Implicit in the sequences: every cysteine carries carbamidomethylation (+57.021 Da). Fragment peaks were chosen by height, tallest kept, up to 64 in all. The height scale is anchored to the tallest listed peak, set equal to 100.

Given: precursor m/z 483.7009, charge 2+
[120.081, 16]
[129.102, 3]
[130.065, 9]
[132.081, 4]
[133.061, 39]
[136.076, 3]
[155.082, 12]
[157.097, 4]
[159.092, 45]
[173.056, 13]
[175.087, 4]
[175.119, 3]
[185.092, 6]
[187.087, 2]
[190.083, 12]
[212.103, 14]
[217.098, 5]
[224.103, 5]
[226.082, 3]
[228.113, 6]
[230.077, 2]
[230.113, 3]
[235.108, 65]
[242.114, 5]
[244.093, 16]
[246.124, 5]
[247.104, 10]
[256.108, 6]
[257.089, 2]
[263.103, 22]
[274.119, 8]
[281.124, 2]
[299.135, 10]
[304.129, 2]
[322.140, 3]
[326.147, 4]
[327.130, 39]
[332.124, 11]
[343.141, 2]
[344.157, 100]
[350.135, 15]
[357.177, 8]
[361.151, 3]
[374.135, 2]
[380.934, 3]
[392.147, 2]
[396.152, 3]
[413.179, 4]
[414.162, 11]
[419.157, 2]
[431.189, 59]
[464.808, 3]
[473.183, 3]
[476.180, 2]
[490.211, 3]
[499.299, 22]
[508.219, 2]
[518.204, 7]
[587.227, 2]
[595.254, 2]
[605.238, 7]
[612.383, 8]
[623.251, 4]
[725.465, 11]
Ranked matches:
* DFSWSPGGN: 0.99
PTMs: none; Molecular formula: C43H55N11O15; Error: -0.7 ppm; Taxon: Homo sapiens; Precursor neutral mass: 965.387 Da
Fragment ions: 120.081 (F immonium), 133.061 (y1), 155.082 (PG internal), 157.097 (SP-CO internal), 159.092 (W immonium), 173.056 (y2-NH3), 185.092 (SP internal), 190.083 (y2), 212.103 (PGG internal), 224.103 (SPG-H2O internal), 230.077 (y3-NH3), 235.108 (a2), 242.114 (SPG internal), 246.124 (SW-CO internal), 247.104 (y3), 256.108 (SW-H2O internal), 263.103 (b2), 274.119 (SW internal), 299.135 (SPGG internal), 322.140 (a3), 326.147 (y4-H2O), 327.130 (y4-NH3), 332.124 (b3-H2O), 343.141 (SWS-H2O internal), 344.157 (y4), 350.135 (b3), 361.151 (SWS internal), 413.179 (y5-H2O), 414.162 (y5-NH3), 431.189 (y5), 508.219 (FSWS internal), 518.204 (b4-H2O), 595.254 (a5), 605.238 (b5-H2O), 623.251 (b5)

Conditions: The sample analysed here came from Homo sapiens. The experiment used HCD for fragmentation.